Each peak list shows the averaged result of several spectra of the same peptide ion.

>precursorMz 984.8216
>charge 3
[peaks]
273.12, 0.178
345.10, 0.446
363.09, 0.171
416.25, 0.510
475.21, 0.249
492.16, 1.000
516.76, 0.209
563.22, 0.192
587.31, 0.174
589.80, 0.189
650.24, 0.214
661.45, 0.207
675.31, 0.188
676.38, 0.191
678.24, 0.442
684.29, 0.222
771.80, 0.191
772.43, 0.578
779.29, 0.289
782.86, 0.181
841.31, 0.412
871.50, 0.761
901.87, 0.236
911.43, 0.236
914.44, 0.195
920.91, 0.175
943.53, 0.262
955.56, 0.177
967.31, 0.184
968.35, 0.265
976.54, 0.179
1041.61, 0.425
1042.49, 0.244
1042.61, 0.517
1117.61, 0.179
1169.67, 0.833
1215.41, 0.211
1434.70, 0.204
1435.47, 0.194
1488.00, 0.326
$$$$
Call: DNDFWYDVC(+57.02)GWVILGAGIVAWVGLAR
Est. probability: 90%
Also possible: none in contention
Formula: C139H198N34O36S
Intensity explained: 53%
Backbone bonds with an ion: 10 of 25
Ion assignments:
m/z 416.25: y4
m/z 772.43: y7
m/z 871.50: y8
m/z 1041.61: y10
m/z 1169.67: y12
m/z 345.10: b3
m/z 492.16: b4
m/z 678.24: b5
m/z 841.31: b6
m/z 1215.41: b9
m/z 650.24: a5
m/z 563.22: int NDFW
m/z 1042.61: y10 iso1

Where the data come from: The sample was taken from Zea mays. Method used for fragmentation: CID.